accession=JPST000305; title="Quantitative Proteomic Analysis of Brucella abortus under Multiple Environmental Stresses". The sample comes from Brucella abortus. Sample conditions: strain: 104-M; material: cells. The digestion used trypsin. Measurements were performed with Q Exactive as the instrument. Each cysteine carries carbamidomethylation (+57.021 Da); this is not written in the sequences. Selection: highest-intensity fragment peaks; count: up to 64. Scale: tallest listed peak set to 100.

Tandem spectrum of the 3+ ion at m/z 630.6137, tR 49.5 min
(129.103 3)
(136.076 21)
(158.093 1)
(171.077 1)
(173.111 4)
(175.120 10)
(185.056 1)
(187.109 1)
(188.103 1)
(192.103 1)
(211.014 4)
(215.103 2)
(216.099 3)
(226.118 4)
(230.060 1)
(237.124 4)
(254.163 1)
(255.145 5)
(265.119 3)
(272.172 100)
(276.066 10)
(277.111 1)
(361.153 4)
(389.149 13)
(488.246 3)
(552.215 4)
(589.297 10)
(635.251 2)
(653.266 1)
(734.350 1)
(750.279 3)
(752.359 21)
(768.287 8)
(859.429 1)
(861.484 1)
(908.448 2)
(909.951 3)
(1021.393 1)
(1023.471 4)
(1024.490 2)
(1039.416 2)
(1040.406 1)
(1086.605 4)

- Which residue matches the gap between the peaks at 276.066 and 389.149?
  Peak-to-peak difference 113.083; matches leucine or isoleucine (L/I), residue mass 113.084.

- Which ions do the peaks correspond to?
  imm(Y) 136.08, y1-NH3 158.09, y1 175.12, int(DV-CO) 187.11, int(DV) 215.10, int(YT-CO) 237.12, y2-H2O 254.16, y2-NH3 255.15, int(YT) 265.12, y2 272.17, b2 276.07, a3 361.15, b3 389.15, y4 488.25, b4 552.22, y5 589.30, b5-H2O 635.25, b5 653.27, y6-H2O 734.35, b6-H2O 750.28, y6 752.36, b6 768.29, y8 908.45, b9-H2O 1021.39, y9 1023.47, b9 1039.42

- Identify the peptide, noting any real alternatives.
  CDIYTDVDGVYTTDPR
Match confidence: almost certain, 99%